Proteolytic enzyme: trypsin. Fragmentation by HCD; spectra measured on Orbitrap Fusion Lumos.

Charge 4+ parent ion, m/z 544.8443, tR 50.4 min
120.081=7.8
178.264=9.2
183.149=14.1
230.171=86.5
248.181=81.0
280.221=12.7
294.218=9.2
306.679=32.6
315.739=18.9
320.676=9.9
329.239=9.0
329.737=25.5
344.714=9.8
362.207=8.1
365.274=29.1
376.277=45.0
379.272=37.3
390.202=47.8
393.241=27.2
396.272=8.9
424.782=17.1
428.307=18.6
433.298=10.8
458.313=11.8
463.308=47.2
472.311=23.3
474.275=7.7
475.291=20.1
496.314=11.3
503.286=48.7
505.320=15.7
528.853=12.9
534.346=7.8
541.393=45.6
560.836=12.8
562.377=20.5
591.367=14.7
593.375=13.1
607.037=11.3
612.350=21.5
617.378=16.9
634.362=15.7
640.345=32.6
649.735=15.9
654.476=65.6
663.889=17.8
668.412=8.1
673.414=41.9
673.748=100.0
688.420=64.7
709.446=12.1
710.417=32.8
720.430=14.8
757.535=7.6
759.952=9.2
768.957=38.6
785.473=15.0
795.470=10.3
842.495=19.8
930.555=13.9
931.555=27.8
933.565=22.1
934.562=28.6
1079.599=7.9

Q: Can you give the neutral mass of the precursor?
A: 2175.348 Da, from (m/z − 1.00728) × 4.

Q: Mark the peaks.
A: 376.277 (y1+); 505.320 (y2+); 634.362 (y3+); 496.314 (y4++); 560.836 (y5++); 617.378 (y6++); 710.417 (y7++); 759.952 (y8++); 795.470 (y9++); 294.218 (b1++); 329.737 (b2++); 757.535 (b3+); 379.272 (b3++); 472.311 (b4++); 528.853 (b5++); 593.375 (b6++); 463.308 (b4-H2O++); 230.171 (cleaved tag)

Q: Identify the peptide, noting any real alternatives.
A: [TMT6plex]-K[TMT6plex]AVWLEK[TMT6plex]EEK[TMT6plex]
How sure: 99%

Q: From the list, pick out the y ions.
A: y1, y2, y3, y4, y5, y6, y7, y8 and y9.

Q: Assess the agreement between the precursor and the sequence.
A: We calculate m/z 544.8432, so the error is +1.9 ppm.